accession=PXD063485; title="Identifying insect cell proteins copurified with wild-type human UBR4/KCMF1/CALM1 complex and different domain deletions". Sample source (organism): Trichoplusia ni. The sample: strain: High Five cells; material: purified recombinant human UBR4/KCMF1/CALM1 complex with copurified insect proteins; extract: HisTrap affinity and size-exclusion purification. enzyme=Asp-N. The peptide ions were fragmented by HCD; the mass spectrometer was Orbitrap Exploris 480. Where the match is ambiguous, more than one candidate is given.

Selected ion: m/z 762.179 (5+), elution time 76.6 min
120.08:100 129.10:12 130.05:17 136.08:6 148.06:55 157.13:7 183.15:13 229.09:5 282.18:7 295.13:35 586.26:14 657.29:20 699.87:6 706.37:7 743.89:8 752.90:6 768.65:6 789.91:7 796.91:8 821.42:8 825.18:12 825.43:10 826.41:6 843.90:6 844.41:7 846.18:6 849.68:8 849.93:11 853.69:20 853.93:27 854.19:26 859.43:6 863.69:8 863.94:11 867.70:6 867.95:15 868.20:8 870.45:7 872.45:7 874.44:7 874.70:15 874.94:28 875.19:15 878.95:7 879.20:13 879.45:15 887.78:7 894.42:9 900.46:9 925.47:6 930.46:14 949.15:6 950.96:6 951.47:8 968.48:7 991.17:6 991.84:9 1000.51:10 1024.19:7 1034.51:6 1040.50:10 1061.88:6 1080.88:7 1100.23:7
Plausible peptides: {"DRNAEAPQELRYNETLYQQRGKQPIALNNTFE": "90%"}
Intensity explained: 44%
Backbone bonds with an ion: 12 of 31
Neutral mass: 3805.859 Da
Residues whose order the peaks leave open: D1-E5, P7-E14, Y17-K22, P24-I25, N28-T30
Assigned peaks: 148.06 = y1, 295.13 = y2, 586.26 = b5, 657.29 = b6, 843.90 = b14^2+, 894.42 = b15^2+, 950.96 = b16^2+, 887.78 = b22^3+, 930.46 = b23^3+, 1000.51 = b25^3+, 1024.19 = b26^3+, 1061.88 = b27^3+, 130.05 = y1-H2O, 863.94 = y15-NH3^2+, 229.09 = int. NN, 282.18 = int. PIA, 120.08 = immonium F, 136.08 = immonium Y, 844.41 = b14^2+ M+1, 951.47 = b16^2+ M+1